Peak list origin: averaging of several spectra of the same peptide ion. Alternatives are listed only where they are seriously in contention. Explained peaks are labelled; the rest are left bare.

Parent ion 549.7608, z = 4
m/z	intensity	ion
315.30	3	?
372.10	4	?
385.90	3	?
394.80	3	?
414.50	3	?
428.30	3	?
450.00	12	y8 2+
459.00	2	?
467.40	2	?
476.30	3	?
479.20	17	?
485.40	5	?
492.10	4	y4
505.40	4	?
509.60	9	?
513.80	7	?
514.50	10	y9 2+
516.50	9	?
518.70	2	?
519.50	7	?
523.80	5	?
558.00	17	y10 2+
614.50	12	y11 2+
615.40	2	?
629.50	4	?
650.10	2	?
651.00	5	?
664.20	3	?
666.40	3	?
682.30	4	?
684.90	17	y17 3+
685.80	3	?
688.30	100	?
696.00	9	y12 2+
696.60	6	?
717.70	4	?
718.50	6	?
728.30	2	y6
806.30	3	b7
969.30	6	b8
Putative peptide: GSTM[Oxidation]HFEYISEAVVHGLM[Oxidation]R
Certainty: high, 99%
Chemical formula: C95H146N26O30S2
Intensity explained: 28%
Cleavages seen: 8 of 18
Protein match: 6,7-dimethyl-8-ribityllumazine synthase (rib4, Q9UUB1)
Position in protein: 90-108
Organism: Schizosaccharomyces pombe
Order taken from the database: G1-S2, T3-E7, A12-V13, V14-H15, G16-R19

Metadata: The sample was taken from Schizosaccharomyces pombe. Ions fragmented via CID. Fragments were measured at unit resolution, so match them within 0.5 m/z.